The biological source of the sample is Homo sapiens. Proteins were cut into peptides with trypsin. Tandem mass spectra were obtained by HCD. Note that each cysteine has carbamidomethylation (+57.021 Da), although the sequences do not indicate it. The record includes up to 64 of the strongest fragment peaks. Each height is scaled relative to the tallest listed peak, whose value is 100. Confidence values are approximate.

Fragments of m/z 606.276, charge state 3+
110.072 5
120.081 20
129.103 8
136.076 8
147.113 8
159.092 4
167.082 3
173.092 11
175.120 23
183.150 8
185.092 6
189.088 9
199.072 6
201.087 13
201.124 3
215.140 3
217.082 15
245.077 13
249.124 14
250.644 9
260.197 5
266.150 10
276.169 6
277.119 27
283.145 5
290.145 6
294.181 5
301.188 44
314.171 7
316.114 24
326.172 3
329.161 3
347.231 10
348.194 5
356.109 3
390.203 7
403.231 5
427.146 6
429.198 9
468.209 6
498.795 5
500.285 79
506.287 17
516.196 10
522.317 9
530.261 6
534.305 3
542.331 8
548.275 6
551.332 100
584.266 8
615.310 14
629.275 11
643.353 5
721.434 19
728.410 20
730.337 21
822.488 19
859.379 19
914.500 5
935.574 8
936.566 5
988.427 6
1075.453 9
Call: AEDEALLSEEDDPIDR
Reliability: firm, 99%
Chemical formula: C74H117N19O34
Explained intensity: 36%
Backbone bonds with an ion: 13 of 15
Residues whose order the peaks leave open: A1-E2, E4-A5
Assignments: 175.120 (y1), 290.145 (y2), 403.231 (y3), 500.285 (y4), 250.644 (y4++), 615.310 (y5), 730.337 (y6), 859.379 (y7), 988.427 (y8), 1075.453 (y9), 201.087 (b2), 316.114 (b3), 516.196 (b5), 629.275 (b6), 427.146 (b4-H2O), 173.092 (a2), 314.171 (internal EAL), 326.172 (internal DPI), 429.198 (internal DEAL)